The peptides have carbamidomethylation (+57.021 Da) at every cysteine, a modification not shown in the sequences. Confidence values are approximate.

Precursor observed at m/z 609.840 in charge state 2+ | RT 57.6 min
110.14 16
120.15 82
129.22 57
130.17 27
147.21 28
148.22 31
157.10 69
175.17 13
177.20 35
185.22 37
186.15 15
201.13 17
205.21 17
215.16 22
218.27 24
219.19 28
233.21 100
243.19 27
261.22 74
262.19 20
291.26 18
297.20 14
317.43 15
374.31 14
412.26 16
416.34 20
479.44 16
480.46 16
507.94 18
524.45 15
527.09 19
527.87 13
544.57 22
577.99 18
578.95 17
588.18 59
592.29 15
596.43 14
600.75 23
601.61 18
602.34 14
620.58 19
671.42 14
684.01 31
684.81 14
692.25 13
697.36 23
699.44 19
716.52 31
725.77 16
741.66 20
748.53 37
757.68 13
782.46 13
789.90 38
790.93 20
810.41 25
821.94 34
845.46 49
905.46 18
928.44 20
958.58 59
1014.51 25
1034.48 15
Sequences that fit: {"LFLEQGDVVAK": 0.99}
Modified residues: none; Calculated mass: 1217.6656 Da; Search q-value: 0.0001; Neutral mass: 1217.665 Da
Annotation:
m/z 120.15: immonium F
m/z 129.22: y1-H2O
m/z 147.21: y1
m/z 218.27: y2
m/z 233.21: a2
m/z 243.19: b2-H2O
m/z 261.22: b2
m/z 374.31: b3
m/z 416.34: y4
m/z 600.75: prec-H2O²⁺
m/z 671.42: b6-NH3
m/z 699.44: y7-NH3
m/z 716.52: y7
m/z 845.46: y8
m/z 958.58: y9

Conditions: Source organism: Salmonella phage SPN3US. Conditions of this sample: material: cells; medium: M9CA medium with glucose. The protease used was trypsin. MS/MS acquired on Orbitrap Fusion Lumos. Low-resolution MS/MS; allow 0.5 m/z on fragment masses.